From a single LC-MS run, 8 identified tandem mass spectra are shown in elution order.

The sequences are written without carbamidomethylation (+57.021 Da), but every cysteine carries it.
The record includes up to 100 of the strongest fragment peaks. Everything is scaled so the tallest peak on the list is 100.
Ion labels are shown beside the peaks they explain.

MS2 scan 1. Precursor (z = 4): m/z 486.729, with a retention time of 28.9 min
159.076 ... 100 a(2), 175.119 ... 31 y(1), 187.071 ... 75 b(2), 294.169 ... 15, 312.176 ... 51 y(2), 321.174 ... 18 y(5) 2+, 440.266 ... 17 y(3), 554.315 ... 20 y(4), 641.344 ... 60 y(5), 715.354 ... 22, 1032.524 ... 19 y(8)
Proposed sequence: GESGGQTGHTYDISNKHR
Match confidence: strong
Calculated mass: 1942.8882 Da | Backbone bonds with an ion: 7 of 17 | Residues the ladder does not order: G1-E2, S3-T10, Y11-I13

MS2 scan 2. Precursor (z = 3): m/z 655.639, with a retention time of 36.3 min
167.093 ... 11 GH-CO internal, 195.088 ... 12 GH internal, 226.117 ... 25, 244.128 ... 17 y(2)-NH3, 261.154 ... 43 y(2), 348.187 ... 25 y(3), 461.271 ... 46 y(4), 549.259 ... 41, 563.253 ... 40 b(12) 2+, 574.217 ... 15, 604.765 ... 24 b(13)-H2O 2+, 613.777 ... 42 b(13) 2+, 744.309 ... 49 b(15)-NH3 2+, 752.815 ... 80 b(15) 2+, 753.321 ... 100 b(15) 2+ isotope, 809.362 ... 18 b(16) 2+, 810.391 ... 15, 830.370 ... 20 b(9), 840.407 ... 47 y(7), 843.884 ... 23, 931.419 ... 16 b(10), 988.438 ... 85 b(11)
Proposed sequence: GTRGESGGQTGHTYDISNK
Match confidence: strong
Calculated mass: 1963.8984 Da | Backbone bonds with an ion: 8 of 18 | Residues the ladder does not order: G1-Q9, Y14-D15, N18-K19

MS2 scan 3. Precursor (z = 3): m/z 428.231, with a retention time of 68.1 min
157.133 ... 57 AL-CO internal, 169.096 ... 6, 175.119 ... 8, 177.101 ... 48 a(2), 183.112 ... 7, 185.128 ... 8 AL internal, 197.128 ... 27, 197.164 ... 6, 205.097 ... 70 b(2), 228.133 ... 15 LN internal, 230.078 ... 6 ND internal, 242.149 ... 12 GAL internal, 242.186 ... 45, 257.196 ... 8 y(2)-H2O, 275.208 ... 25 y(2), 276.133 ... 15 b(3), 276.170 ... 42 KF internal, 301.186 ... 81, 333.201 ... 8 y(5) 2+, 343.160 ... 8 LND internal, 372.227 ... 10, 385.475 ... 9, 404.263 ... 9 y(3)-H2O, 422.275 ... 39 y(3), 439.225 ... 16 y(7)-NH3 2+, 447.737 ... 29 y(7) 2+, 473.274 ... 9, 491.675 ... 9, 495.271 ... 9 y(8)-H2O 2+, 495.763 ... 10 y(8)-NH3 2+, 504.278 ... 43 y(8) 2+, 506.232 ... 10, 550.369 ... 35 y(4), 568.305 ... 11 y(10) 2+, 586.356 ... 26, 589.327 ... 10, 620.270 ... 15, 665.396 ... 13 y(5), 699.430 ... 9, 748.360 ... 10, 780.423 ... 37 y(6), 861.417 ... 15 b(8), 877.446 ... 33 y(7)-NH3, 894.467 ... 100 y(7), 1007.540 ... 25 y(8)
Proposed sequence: FGALNDDKFKK
Match confidence: very strong
Calculated mass: 1281.6717 Da | Backbone bonds with an ion: 9 of 10 | Residues the ladder does not order: none

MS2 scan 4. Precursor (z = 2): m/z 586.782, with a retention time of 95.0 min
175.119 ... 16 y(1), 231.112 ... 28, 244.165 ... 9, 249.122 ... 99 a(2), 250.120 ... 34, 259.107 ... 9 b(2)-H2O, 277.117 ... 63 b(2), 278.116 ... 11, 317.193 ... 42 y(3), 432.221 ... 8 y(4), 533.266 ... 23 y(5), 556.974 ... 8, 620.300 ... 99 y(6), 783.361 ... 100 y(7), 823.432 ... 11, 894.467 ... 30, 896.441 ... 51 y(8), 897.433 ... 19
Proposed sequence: EFLYSTDAAR
Match confidence: very strong
Calculated mass: 1171.5510 Da | Backbone bonds with an ion: 7 of 9 | Residues the ladder does not order: E1-F2

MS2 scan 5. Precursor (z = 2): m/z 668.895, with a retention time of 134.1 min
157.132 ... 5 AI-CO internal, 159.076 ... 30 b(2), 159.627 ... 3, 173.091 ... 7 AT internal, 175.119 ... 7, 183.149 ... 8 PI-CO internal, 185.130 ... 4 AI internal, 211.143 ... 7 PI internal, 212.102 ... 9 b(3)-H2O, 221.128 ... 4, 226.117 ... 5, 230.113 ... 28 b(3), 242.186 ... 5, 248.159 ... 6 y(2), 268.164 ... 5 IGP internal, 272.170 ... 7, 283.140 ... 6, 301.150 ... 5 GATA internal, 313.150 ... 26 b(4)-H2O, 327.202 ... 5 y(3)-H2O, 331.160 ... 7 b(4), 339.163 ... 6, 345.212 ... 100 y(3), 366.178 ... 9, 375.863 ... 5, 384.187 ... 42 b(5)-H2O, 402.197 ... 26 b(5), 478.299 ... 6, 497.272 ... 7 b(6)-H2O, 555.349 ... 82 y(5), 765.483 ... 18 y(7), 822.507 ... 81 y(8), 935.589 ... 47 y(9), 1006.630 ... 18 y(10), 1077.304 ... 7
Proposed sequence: TGATAIGPIPLPTK
Match confidence: very strong
Calculated mass: 1335.7762 Da | Backbone bonds with an ion: 9 of 13 | Residues the ladder does not order: T1-G2, P8-I9, P10-L11, T13-K14

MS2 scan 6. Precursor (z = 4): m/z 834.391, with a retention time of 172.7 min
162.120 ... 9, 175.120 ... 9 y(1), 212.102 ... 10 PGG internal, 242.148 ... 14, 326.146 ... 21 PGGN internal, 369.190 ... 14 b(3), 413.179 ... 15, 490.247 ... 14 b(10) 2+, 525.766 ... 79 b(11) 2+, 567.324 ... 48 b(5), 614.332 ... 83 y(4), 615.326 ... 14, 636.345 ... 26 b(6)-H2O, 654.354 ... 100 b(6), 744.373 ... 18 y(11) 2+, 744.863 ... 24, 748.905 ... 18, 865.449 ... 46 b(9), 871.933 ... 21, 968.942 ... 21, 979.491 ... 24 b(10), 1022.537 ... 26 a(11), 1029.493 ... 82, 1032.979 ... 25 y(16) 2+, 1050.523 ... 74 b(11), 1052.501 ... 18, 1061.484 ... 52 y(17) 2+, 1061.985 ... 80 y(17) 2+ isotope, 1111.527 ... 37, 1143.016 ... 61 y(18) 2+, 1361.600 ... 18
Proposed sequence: RPDVVSPGGNAYGEEM[Oxidation]TATCLRDLDYYLR
Match confidence: strong
Calculated mass: 3333.5394 Da | Backbone bonds with an ion: 11 of 28 | Residues the ladder does not order: R1-D3, P7-G9, E14-A18, T19-D25, Y26-L28

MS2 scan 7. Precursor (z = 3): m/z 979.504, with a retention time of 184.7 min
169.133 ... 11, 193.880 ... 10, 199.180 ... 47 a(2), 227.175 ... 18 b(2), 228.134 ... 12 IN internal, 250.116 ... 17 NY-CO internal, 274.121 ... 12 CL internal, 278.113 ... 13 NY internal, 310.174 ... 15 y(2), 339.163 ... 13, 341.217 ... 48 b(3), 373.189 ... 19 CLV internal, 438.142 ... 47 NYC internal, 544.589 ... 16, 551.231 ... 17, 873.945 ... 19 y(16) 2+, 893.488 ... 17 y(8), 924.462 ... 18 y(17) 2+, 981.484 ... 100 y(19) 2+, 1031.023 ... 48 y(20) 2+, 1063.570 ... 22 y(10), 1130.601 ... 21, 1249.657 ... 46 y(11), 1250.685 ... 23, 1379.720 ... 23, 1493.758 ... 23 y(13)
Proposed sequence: LINYCLVVGGTGPVDEWGIAGAREVYK
Match confidence: strong
Calculated mass: 2935.4902 Da | Backbone bonds with an ion: 11 of 26 | Residues the ladder does not order: Y4-V7, G12-V14, D15-E16, G18-I19, A20-V25, Y26-K27

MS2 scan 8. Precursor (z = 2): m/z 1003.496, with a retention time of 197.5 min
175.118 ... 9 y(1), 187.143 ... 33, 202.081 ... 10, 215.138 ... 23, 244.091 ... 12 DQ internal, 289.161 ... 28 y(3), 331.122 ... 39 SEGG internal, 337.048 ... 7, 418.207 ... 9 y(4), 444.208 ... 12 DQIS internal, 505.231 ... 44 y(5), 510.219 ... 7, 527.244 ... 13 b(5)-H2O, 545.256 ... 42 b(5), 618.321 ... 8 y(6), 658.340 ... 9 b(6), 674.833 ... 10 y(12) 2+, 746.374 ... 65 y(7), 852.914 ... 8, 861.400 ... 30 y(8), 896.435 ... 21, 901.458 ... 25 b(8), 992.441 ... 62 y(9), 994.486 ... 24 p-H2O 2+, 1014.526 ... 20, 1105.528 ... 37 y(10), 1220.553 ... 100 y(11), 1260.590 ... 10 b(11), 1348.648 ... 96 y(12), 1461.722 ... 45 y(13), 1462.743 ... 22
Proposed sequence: NLSTEIKDIMDQISEGGR
Match confidence: very strong
Calculated mass: 2004.9786 Da | Backbone bonds with an ion: 12 of 17 | Residues the ladder does not order: N1-E5

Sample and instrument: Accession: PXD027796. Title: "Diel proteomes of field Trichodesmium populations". The sample: organism: Trichodesmium; material: colonies of mixed morphology; setting: open ocean surface, subtropical Atlantic; extract: SDS protein extract, tryptic digest. Digestion of the proteins employed trypsin. Tandem mass spectra were obtained on Q Exactive HF.